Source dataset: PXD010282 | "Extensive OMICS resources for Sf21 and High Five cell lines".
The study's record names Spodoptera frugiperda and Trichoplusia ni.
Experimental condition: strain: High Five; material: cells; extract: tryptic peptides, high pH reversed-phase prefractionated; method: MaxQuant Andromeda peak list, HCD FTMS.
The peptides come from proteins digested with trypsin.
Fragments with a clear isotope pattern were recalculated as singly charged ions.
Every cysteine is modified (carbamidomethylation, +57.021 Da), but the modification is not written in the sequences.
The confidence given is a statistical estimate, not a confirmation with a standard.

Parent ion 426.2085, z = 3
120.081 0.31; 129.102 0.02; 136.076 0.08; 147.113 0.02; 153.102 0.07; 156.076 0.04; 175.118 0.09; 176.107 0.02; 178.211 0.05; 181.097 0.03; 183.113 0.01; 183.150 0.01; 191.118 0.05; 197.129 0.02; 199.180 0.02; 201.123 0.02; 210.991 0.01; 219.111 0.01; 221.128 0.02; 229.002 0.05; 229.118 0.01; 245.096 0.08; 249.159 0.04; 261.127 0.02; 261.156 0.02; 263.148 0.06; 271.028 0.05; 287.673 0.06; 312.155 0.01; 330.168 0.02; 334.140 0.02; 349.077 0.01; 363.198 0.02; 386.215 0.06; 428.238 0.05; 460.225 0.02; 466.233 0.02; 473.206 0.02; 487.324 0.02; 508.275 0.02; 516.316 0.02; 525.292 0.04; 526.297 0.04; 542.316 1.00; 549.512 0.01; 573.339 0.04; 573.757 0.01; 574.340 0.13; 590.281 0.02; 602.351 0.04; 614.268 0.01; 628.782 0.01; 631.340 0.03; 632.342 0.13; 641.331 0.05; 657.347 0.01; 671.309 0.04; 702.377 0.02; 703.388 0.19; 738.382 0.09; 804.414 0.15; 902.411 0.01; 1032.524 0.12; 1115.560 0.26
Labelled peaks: 175.118 is y1, 542.316 is y4, 657.347 is y5, 804.414 is y6, 460.225 is y7++, 1032.524 is y8, 590.281 is y9++, 245.096 is b2, 473.206 is b4, 428.238 is y3-NH3, 525.292 is y4-NH3, 263.148 is y4-NH3++, 902.411 is y7-NH3, 1115.560 is y9-CH4SO, 181.097 is b2-CH4SO, 671.309 is b6-CH4SO, 201.123 is internal LD-CO, 229.118 is internal LD, 261.127 is internal M(ox)L, 120.081 is imm. F
Putative peptide: PM(ox)LDFDPNRR (98%)
Mods: oxidation on M2
Chemical formula: C54H85N17O17S
Monoisotopic mass: 1275.6030 Da
Error: +0.5 ppm
Matched intensity: 58%
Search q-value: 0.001